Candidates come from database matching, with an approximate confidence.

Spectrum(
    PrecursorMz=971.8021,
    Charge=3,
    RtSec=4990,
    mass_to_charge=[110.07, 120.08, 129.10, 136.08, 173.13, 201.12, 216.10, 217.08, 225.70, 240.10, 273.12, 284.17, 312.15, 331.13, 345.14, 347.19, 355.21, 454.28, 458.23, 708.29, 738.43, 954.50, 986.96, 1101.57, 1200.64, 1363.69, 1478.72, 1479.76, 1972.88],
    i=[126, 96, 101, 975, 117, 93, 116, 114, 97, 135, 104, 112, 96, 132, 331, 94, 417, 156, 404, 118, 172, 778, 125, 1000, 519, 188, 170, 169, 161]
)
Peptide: ISEQLGNTVTNDYDYVFSENGLVAHK
Probability: 90%
Mods: none
Formula: C128H193N33O45
Calculated mass: 2912.3828 Da
Share of listed intensity explained: 88%
Measured neutral mass: 2912.384 Da
Labelled peaks:
- y2, 284.17
- y3, 355.21
- y4, 454.28
- y7, 738.43
- y9, 954.50
- y10, 1101.57
- y11, 1200.64
- y12, 1363.69
- y13, 1478.72
- b2, 201.12
- b4, 458.23
- y1-H2O, 129.10
- b3-H2O, 312.15
- a2, 173.13
- int(NT), 216.10
- int(SE), 217.08
- int(GNT), 273.12
- int(TND), 331.13
- int(SEQ), 345.14
- imm. H, 110.07
- imm. F, 120.08
- imm. Y, 136.08

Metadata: The sample under study is from Solanum lycopersicum. Protease: trypsin. The mass spectrometer used for acquisition was Q Exactive.